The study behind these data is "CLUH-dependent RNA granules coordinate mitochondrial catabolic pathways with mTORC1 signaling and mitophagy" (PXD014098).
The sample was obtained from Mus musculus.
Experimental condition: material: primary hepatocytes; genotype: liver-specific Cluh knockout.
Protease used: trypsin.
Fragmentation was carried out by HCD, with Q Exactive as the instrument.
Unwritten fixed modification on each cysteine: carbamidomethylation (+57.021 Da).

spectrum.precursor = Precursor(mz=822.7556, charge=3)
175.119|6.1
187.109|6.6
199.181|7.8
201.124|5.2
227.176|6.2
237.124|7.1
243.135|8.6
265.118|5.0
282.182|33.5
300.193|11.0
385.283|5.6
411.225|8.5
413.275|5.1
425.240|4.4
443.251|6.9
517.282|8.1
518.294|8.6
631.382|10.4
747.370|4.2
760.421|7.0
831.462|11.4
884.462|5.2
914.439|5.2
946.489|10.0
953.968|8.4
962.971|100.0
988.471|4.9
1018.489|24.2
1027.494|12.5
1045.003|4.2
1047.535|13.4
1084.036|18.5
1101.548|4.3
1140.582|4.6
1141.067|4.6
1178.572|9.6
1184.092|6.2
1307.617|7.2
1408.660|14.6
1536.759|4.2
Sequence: VSIIEPGSFKTEMTDAELTIER
Posterior probability: 99%
Modified residues: none; Calculated mass: 2465.2360 Da; Precursor error: +3.7 ppm; Share of listed intensity explained: 86%; Backbone bonds with an ion: 17 of 21; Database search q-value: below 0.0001; Species: Mus musculus; Observed mass: 2465.245 Da
Fragment ions: y1 = 175.119; y4 = 518.294; y5 = 631.382; y6 = 760.421; y7 = 831.462; y8 = 946.489; y9 = 1047.535; y10 = 1178.572; y11 = 1307.617; y12 = 1408.660; y13 = 1536.759; y16++ = 914.439; y17++ = 962.971; y18++ = 1027.494; y19++ = 1084.036; y20++ = 1140.582; y21++ = 1184.092; b2 = 187.109; b3 = 300.193; b4 = 413.275; y17-H2O++ = 953.968; y18-H2O++ = 1018.489; b3-H2O = 282.182; a4 = 385.283; internal-II-CO = 199.181; internal-SI = 201.124; internal-II = 227.176; internal-IE = 243.135; internal-SIIE = 443.251